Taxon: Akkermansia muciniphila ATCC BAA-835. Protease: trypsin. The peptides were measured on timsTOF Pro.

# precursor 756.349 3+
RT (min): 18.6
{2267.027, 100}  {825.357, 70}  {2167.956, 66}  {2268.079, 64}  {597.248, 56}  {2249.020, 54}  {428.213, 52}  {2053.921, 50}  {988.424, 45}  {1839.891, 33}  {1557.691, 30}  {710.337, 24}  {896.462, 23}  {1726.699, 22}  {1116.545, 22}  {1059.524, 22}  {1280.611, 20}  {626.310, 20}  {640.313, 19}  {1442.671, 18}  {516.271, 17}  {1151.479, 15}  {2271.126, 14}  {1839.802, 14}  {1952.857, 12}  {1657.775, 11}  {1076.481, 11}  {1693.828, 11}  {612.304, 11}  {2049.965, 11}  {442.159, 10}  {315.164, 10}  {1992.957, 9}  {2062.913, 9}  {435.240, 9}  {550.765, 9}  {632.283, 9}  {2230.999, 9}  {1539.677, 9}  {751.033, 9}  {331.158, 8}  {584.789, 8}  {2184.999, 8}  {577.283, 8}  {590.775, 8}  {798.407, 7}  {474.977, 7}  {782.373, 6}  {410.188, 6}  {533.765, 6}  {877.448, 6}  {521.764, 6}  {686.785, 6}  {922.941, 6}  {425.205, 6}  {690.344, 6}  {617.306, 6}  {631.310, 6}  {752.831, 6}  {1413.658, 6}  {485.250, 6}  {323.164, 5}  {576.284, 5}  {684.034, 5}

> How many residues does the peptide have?
19 residues.

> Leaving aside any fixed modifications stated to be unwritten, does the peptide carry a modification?
Yes, modified as follows: oxidation on M7.

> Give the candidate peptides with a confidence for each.
VNTLLHM(+15.99)AYGYYDLGDYDK
How sure: near certain, 99%

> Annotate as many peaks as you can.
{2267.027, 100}[prec]  {825.357, 70}[y7]  {2167.956, 66}[y18]  {2268.079, 64}[none]  {597.248, 56}[y5]  {2249.020, 54}[none]  {428.213, 52}[none]  {2053.921, 50}[y17]  {988.424, 45}[y8]  {1839.891, 33}[none]  {1557.691, 30}[b13]  {710.337, 24}[y6]  {896.462, 23}[b8]  {1726.699, 22}[y14]  {1116.545, 22}[b10]  {1059.524, 22}[b9]  {1280.611, 20}[none]  {626.310, 20}[none]  {640.313, 19}[b11^2]  {1442.671, 18}[b12]  {516.271, 17}[none]  {1151.479, 15}[y9]  {2271.126, 14}[none]  {1839.802, 14}[y15]  {1952.857, 12}[y16]  {1657.775, 11}[none]  {1076.481, 11}[none]  {1693.828, 11}[none]  {612.304, 11}[none]  {2049.965, 11}[none]  {442.159, 10}[internal-YYD]  {315.164, 10}[b3]  {1992.957, 9}[none]  {2062.913, 9}[none]  {435.240, 9}[none]  {550.765, 9}[none]  {632.283, 9}[none]  {2230.999, 9}[none]  {1539.677, 9}[b13-18]  {751.033, 9}[none]  {331.158, 8}[none]  {584.789, 8}[none]  {2184.999, 8}[none]  {577.283, 8}[none]  {590.775, 8}[none]  {798.407, 7}[none]  {474.977, 7}[none]  {782.373, 6}[none]  {410.188, 6}[none]  {533.765, 6}[none]  {877.448, 6}[none]  {521.764, 6}[none]  {686.785, 6}[none]  {922.941, 6}[none]  {425.205, 6}[y3]  {690.344, 6}[none]  {617.306, 6}[none]  {631.310, 6}[b11-18^2]  {752.831, 6}[none]  {1413.658, 6}[none]  {485.250, 6}[none]  {323.164, 5}[none]  {576.284, 5}[none]  {684.034, 5}[none]